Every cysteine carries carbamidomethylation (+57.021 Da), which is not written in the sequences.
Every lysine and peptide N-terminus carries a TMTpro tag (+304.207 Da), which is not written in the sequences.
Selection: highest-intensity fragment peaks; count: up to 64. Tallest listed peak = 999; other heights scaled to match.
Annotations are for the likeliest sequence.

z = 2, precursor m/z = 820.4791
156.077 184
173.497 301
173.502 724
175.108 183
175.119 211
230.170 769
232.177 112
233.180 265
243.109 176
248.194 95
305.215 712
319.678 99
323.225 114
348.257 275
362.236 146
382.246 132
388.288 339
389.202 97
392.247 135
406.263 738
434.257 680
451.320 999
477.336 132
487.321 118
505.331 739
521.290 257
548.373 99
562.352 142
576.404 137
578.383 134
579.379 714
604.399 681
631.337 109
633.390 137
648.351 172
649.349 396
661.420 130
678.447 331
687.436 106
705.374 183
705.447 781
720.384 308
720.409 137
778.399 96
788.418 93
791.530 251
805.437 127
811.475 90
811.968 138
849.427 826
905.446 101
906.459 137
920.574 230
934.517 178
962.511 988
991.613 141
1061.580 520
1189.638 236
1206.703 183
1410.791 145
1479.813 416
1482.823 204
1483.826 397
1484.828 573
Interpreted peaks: y1 +K (451.320); y2 +Q (579.379); y3 +V (678.447); y4 +L (791.530); y5 +E (920.574); y6 +A (991.613); y8 +SQ (1206.703); b1 +E (434.257); b2 +S (521.290); b3 +Q (649.349); b4 +A (720.384); b5 +E (849.427); b6 +L (962.511); b7 +V (1061.580); b8 +Q (1189.638); y2-NH3 (562.352); y3-NH3 (661.420); b3-H2O (631.337); a1 (406.263); a6 (934.517); prec-H2O 2+ (811.475); prec-NH3 2+ (811.968); tag ion (305.215)
First choice: ESQAELVQK, very high, 99%
Elemental formula: C59[13C]14H124N14[15N]4O23; Theoretical neutral mass: 1638.9438 Da; Precursor error: -0.1 ppm; Share of listed intensity explained: 48%; Bonds covered: 8 of 8; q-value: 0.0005; Taxon: Rattus norvegicus

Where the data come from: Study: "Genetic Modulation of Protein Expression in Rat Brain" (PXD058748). The material is from Rattus norvegicus. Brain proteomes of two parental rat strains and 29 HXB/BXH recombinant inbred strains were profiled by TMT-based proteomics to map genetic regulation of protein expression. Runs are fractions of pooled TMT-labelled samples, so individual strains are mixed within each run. Recorded for this sample: material: whole brain. Proteolysis was carried out with trypsin. The spectra come from Orbitrap Fusion, and fragmentation was by HCD.